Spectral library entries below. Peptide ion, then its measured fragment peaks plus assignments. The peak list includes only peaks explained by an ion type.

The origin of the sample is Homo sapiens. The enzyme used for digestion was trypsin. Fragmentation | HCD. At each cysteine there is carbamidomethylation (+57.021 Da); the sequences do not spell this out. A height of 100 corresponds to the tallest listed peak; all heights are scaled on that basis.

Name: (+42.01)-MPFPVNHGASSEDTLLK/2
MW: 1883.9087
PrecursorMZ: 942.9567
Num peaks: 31
110.072 12 imm. H
120.081 22 imm. F
129.102 61 y1-H2O
130.086 42 y1-NH3
147.113 94 y1
169.133 33 PV-CO internal
174.059 9 b1
197.128 34 PV internal
217.133 100 PF-CO internal
245.128 78 PF internal
252.109 9 NH internal
260.196 58 y2
271.110 87 b2
311.171 46 PVN internal
373.282 9 y3
418.178 21 b3
441.250 10 PFPV internal
448.227 11 PVNH internal
474.327 25 y4
579.294 8 y11^2+
636.312 11 y12^2+
636.811 13 y12^2+ M+1
725.858 38 y14-NH3^2+
734.371 78 y14^2+
734.875 80 y14^2+ M+1
807.910 9 y15^2+
856.429 30 y16^2+
856.933 47 y16^2+ M+1
892.460 11 y8
1020.518 47 y10
1271.619 24 y12
Estimated probability: 0.90

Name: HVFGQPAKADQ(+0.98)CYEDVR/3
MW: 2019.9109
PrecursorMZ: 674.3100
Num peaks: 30
101.071 23 imm. Q
102.056 8 imm. E
110.072 100 imm. H
120.081 19 imm. F
136.076 15 imm. Y
141.102 7 PA-CO internal
158.092 8 y1-NH3
169.097 9 PA internal
175.119 43 y1
186.087 6 GQ internal
200.139 8 AK internal
209.140 88 a2
226.118 7 QP internal
237.135 48 b2
257.160 5 y2-NH3
274.187 92 y2
297.191 13 PAK internal
333.156 7 FGQ internal
366.192 15 b3-H2O
541.288 15 a5
569.284 20 b5
681.323 6 y5
726.828 8 y12^2+
737.372 7 b7
953.368 6 y7-NH3
970.394 9 y7
1085.422 9 y8
1156.464 15 y9
1284.565 5 y10
1452.648 6 y12
Estimated probability: 0.99